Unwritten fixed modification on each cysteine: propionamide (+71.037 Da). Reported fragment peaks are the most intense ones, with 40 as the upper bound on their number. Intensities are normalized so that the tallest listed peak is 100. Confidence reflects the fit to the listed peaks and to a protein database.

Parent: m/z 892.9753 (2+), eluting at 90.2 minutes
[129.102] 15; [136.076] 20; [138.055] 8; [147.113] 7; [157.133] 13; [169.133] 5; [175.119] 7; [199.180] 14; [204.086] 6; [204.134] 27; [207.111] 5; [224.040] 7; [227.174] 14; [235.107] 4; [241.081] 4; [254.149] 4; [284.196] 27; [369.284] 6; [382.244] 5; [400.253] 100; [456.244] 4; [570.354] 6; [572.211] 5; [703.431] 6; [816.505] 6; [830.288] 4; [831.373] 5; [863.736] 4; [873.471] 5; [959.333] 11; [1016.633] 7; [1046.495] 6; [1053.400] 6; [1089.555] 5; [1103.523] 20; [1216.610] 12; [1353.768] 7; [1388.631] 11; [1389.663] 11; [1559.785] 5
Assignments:
mz,ion
129.102,y1-H2O+
147.113,y1+
199.180,a2+
204.134,y2+
227.174,b2+
254.149,internal-PVG
284.196,b3+
382.244,y4-H2O+
400.253,y4+
570.354,y6+
1046.495,y10+
1103.523,y11+
1216.610,y12+
Interpretation: ILGLGDLGCNGMGIPVGK
How sure: 99%
Modified residues: only the fixed ones | Elemental formula: C77H133N21O23S2 | Precursor error: +2.0 ppm | Explained intensity: 58% | Bonds covered: 9 of 17 | Residues whose order the peaks leave open: L4-D6, C9-M12, G13-I14, P15-V16

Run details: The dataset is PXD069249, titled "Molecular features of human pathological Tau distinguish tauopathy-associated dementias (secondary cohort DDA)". The sample originates from Homo sapiens. Experimental condition: material: brain tissue, Brodmann area 39; extract: sarkosyl-insoluble fraction; clinical group: Pick's disease. Proteins were digested with trypsin. The measurements used Q Exactive HF as the mass spectrometer and HCD for fragmentation.